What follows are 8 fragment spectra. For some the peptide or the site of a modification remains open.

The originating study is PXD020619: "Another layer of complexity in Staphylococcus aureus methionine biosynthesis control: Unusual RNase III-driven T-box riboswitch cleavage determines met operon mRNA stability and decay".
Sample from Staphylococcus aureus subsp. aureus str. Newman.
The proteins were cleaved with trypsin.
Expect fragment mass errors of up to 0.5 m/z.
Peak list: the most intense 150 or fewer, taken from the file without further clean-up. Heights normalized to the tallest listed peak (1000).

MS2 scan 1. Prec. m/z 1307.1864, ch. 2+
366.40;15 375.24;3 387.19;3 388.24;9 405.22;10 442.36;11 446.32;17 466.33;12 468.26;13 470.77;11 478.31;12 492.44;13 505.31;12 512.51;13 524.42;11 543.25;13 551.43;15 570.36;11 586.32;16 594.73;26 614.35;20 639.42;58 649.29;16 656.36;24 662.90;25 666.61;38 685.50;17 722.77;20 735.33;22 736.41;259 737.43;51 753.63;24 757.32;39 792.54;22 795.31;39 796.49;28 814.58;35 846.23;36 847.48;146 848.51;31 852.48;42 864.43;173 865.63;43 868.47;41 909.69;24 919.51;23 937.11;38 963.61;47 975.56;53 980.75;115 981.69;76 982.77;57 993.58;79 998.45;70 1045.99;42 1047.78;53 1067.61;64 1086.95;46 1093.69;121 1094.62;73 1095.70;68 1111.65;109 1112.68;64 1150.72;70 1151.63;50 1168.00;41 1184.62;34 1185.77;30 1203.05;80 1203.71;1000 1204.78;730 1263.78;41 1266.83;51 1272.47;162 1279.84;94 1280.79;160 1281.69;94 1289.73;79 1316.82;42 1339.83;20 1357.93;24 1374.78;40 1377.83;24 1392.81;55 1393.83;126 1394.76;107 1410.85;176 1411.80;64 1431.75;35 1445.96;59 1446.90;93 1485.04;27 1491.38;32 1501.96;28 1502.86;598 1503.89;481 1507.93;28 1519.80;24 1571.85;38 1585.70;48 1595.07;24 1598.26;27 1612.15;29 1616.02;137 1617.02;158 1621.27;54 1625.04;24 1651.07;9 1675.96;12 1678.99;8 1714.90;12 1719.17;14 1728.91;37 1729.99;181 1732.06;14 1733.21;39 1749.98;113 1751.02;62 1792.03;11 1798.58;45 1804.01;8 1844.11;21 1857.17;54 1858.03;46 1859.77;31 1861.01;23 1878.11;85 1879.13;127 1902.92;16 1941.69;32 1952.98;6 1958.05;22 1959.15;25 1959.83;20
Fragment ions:
656.36 → b(6)
736.41 → y(6)
737.43 → y(6) 13C
757.32 → b(7)
847.48 → y(7)-17
848.51 → y(7)-17 13C
864.43 → y(7)
868.47 → b(8)-17
975.56 → y(8)-18
993.58 → y(8)
998.45 → b(9)
1093.69 → b(10)-18
1111.65 → b(10)
1112.68 → b(10) 13C
1150.72 → b(11)-18
1203.71 → y(10)
1204.78 → y(10) 13C
1279.84 → b(12)-18
1280.79 → b(12)-17
1281.69 → b(12)-17 13C
1316.82 → y(11)
1392.81 → b(13)-18
1393.83 → b(13)-17
1394.76 → b(13)-17 13C
1410.85 → b(13)
1411.80 → b(13) 13C
1445.96 → y(12)
1502.86 → y(13)
1503.89 → y(13) 13C
1507.93 → b(14)
1616.02 → y(14)
1617.02 → y(14) 13C
1749.98 → b(16)
1751.02 → b(16) 13C
1857.17 → y(16)
1858.03 → y(16) 13C
1878.11 → b(17)
Interpretation: LADELNTQLLGELPLEQPSWNPK(+8)
Chance of being right: 99%
Could also be: nothing close

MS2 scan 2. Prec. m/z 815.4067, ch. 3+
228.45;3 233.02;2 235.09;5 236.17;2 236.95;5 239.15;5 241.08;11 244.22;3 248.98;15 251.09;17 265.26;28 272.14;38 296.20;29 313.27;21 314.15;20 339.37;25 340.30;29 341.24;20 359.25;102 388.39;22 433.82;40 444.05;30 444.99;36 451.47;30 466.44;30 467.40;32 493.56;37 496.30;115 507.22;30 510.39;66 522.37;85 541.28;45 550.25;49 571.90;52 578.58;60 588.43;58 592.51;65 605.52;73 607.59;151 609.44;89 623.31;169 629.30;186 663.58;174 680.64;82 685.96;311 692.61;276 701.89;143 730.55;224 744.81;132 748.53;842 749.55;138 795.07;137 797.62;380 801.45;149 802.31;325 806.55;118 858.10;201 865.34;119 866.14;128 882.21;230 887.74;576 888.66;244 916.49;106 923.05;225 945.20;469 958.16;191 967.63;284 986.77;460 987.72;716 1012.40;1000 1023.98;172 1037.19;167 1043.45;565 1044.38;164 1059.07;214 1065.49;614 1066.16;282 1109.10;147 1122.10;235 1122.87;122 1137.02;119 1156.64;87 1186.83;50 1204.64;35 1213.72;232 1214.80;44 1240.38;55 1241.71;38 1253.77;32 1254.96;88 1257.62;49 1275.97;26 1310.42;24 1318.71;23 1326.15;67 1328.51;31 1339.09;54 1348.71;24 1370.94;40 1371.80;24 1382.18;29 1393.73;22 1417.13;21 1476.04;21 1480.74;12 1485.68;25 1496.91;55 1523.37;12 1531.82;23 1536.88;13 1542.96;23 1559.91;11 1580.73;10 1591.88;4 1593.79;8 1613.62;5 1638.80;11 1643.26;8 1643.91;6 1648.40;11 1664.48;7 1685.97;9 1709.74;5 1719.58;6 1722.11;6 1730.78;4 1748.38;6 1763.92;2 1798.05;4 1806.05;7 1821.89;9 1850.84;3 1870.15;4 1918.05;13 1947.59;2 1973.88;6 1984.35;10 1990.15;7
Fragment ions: -
Interpretation: unassigned

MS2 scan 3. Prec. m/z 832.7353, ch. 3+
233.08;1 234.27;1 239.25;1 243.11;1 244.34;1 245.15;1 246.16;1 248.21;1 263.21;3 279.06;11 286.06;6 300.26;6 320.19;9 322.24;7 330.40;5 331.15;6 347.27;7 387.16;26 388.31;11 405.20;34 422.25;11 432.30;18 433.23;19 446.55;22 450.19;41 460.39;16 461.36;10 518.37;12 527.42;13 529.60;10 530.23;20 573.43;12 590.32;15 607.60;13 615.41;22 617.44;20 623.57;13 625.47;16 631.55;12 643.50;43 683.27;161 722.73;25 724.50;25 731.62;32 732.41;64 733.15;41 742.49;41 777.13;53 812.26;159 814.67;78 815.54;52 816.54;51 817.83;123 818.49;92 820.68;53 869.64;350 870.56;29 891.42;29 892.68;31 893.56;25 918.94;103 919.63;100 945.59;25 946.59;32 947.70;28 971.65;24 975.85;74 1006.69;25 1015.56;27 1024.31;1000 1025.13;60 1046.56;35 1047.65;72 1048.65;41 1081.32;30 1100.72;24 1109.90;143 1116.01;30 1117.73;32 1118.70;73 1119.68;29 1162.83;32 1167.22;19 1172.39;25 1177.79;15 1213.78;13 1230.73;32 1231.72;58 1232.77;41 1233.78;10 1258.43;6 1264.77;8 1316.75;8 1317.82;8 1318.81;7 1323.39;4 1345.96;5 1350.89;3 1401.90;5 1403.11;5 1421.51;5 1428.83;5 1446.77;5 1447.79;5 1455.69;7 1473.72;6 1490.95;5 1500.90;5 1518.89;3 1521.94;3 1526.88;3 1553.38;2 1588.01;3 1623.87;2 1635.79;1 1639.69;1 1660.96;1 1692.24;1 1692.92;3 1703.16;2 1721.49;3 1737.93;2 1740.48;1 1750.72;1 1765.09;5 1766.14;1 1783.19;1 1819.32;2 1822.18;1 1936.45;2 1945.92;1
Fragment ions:
450.19 → b(4)
530.23 → b(5)-17
683.27 → y(18)^3+
742.49 → b(7)-17
777.13 → y(13)^2+
812.26 → y(14)^2+
869.64 → y(15)^2+
918.94 → y(16)^2+ or b(17)-18^2+
1006.69 → y(8)
1024.31 → y(18)^2+
1081.32 → y(19)^2+
1100.72 → y(20)-18^2+
1109.90 → y(20)^2+
Interpretation: YDGNPLVNAMC(cam)VGVINHDMIQK(+8)
Chance of being right: 99%
Could also be: nothing close

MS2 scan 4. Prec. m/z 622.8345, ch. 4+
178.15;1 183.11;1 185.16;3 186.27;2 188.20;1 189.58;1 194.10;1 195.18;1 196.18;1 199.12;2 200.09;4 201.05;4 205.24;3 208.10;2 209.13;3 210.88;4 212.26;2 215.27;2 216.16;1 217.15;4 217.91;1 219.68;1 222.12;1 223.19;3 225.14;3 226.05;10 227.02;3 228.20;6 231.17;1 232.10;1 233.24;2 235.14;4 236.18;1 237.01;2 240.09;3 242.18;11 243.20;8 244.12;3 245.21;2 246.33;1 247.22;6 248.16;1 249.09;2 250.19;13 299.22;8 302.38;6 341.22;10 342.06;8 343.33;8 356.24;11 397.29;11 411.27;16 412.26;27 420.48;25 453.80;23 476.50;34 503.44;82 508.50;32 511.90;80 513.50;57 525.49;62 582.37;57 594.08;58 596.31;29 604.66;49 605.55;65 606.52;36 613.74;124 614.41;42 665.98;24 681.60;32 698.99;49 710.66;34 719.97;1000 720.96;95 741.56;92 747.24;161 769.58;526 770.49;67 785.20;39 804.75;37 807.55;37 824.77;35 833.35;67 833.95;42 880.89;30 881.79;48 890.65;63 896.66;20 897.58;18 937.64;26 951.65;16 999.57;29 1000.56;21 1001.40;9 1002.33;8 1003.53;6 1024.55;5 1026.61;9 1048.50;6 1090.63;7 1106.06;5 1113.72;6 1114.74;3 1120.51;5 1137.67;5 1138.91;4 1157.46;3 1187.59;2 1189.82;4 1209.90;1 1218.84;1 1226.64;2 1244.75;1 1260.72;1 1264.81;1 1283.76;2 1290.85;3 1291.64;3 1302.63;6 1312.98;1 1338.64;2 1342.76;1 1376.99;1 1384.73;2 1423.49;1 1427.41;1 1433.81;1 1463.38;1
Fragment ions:
412.26 → b(8)^2+
476.50 → b(9)^2+
594.08 → y(15)^3+
719.97 → y(12)^2+
747.24 → y(20)^3+
769.58 → y(13)^2+
833.35 → y(14)^2+
890.65 → y(15)^2+
999.57 → y(17)^2+
Interpretation: IK(+8)SGPFANQVGEVQEIETDK(+8)FK(+8)
Chance of being right: 90%
Could also be: nothing close

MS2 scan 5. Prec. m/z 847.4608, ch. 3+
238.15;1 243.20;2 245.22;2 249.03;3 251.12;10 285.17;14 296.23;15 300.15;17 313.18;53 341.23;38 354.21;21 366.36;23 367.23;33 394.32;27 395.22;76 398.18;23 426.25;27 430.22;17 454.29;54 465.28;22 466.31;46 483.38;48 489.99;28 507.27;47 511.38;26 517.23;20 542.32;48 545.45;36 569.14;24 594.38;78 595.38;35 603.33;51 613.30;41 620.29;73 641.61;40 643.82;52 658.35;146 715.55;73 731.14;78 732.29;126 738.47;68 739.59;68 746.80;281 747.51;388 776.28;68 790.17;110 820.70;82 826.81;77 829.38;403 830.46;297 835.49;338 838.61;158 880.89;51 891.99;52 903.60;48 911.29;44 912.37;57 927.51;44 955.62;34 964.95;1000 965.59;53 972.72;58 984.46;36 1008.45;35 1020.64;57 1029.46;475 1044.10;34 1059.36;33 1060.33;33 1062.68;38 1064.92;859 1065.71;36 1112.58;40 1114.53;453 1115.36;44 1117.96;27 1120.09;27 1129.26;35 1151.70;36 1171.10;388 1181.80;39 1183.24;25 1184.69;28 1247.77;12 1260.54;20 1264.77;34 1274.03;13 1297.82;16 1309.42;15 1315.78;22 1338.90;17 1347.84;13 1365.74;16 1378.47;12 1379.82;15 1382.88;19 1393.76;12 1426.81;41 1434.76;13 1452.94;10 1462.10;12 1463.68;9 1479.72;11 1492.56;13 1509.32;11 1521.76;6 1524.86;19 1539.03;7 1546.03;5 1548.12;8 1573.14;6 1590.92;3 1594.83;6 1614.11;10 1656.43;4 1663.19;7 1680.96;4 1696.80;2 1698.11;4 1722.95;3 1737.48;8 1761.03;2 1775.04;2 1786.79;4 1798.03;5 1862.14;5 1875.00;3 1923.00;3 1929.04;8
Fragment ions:
313.18 → b(3)
394.32 → b(4)-18
395.22 → b(4)-17
465.28 → b(5)-18
466.31 → b(5)-17
483.38 → b(5)
594.38 → b(6)-18
595.38 → b(6)-18 13C
658.35 → y(11)-18^2+
790.17 → b(23)-18^3+
880.89 → y(16)^2+
964.95 → y(18)^2+
1029.46 → y(19)^2+
1062.68 → y(8)
1064.92 → y(20)^2+
1114.53 → y(21)^2+
1171.10 → y(22)^2+
1315.78 → y(11)-18
Interpretation: QAIVAEPAGALSVSALENYK(+8)DHIK(+8)
Chance of being right: 90%
Could also be: nothing close

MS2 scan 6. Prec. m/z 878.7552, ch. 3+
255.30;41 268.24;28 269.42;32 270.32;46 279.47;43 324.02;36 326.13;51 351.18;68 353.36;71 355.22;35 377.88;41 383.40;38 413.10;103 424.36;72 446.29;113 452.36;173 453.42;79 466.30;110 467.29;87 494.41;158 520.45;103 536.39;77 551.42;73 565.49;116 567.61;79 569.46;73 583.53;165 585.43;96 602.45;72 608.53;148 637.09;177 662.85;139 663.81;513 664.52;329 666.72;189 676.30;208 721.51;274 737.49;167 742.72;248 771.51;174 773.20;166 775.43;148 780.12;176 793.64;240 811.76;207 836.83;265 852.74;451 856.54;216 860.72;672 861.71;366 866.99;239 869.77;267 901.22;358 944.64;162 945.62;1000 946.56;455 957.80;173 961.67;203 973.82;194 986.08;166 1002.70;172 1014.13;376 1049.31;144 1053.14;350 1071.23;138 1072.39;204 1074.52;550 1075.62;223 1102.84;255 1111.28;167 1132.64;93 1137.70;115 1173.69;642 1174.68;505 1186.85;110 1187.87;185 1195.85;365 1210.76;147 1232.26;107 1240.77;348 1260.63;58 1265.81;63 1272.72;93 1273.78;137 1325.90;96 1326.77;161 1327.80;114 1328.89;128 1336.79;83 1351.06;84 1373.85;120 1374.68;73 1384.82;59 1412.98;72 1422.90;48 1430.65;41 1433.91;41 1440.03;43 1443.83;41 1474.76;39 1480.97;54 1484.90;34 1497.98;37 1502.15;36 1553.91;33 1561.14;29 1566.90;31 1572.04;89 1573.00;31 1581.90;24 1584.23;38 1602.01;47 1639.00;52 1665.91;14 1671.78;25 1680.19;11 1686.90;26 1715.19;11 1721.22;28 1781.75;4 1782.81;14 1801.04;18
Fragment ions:
268.24 → y(2)
413.10 → b(4)-18
494.41 → y(4)
608.53 → y(5)
721.51 → y(6)
836.83 → b(16)^2+
901.22 → b(17)^2+
1002.70 → y(18)^2+
1014.13 → b(19)^2+
1053.14 → y(19)^2+
1071.23 → b(20)^2+
1102.84 → y(20)^2+
1195.85 → y(22)^2+
1240.77 → b(23)^2+
1671.78 → b(16)
1782.81 → b(17)-18
Interpretation: DEGEVTASDITHDSDVEILNPELK(+8)
Chance of being right: 90%
Could also be: nothing close

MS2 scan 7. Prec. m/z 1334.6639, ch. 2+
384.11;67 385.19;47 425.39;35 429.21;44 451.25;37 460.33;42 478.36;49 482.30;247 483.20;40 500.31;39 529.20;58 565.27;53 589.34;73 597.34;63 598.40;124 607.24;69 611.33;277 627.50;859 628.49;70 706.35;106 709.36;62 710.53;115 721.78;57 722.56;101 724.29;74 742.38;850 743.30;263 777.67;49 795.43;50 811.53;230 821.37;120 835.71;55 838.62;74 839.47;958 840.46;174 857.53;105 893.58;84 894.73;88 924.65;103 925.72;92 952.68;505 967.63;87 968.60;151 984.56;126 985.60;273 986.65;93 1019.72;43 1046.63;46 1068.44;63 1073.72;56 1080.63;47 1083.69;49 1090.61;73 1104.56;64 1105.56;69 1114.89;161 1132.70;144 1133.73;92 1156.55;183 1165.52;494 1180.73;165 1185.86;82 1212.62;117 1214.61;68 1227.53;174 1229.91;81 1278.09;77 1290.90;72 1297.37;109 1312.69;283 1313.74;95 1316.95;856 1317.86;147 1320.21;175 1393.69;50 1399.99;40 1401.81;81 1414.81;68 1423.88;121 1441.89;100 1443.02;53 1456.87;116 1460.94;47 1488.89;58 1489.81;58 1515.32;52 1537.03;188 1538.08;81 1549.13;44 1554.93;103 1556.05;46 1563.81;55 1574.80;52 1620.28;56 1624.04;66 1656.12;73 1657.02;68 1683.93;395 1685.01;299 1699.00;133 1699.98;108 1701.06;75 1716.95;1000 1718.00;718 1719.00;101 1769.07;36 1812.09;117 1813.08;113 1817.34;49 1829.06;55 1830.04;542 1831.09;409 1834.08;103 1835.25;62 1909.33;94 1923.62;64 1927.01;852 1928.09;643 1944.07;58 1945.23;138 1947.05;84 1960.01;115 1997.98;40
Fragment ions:
482.30 → b(4)
483.20 → b(4) 13C
611.33 → b(5)
627.50 → y(5)
628.49 → y(5) 13C
710.53 → b(6)
742.38 → y(6)
743.30 → y(6) 13C
811.53 → a(7)
839.47 → b(7)
857.53 → y(7)
924.65 → a(8)
952.68 → b(8)
967.63 → y(8)-18
968.60 → y(8)-17
985.60 → y(8)
986.65 → y(8) 13C
1212.62 → b(10)
1423.88 → b(12)-18
1441.89 → b(12)
1443.02 → b(12) 13C
1456.87 → y(12)
1554.93 → b(13)
1556.05 → b(13) 13C
1683.93 → b(14)
1685.01 → b(14) 13C
1716.95 → y(14)
1718.00 → y(14) 13C
1830.04 → y(15)
1831.09 → y(15) 13C
1927.01 → b(16)
1928.09 → b(16) 13C
Interpretation: SR(+10)LDEVEIPYQTLEQDDIESIR(+10)
Chance of being right: 99%
Could also be: nothing close

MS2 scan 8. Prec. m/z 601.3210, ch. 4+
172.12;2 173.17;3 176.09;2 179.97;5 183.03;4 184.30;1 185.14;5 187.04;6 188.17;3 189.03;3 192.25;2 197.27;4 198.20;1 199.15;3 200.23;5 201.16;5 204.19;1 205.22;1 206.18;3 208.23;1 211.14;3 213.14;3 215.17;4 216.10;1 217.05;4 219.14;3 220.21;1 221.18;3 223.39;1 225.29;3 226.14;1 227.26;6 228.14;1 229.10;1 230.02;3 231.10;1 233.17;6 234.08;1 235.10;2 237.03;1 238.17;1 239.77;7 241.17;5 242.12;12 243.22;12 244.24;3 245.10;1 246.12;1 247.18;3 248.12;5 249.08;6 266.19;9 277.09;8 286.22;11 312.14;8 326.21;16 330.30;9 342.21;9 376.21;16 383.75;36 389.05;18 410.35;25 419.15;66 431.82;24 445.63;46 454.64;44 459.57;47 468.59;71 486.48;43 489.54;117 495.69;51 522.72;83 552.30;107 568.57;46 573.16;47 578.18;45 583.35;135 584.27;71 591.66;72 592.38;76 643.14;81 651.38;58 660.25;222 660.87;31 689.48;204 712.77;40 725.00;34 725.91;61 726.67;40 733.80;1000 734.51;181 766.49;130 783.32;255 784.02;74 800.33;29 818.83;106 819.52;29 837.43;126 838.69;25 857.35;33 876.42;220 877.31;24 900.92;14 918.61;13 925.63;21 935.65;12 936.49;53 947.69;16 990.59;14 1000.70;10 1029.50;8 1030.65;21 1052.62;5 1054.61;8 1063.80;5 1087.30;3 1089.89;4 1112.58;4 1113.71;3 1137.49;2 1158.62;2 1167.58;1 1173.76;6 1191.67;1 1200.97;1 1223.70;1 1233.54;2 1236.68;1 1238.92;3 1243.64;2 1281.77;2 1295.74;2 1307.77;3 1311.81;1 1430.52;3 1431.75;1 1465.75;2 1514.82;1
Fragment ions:
383.75 → b(8)^2+
419.15 → b(9)^2+
431.82 → y(8)^2+
489.54 → y(13)^3+
522.72 → y(14)^3+
552.30 → b(6)
651.38 → b(7)
660.25 → y(12)^2+
689.48 → y(20)^3+
725.00 → y(13)-18^2+
733.80 → y(13)^2+
766.49 → b(8)
783.32 → y(14)^2+
818.83 → y(15)^2+ or b(16)-18^2+
837.43 → b(9)
876.42 → y(16)^2+
936.49 → b(10)
Interpretation: K(+8)EAGSAVDAVFESIQNSLAK(+8)GEK(+8)
Chance of being right: 90%
Could also be: nothing close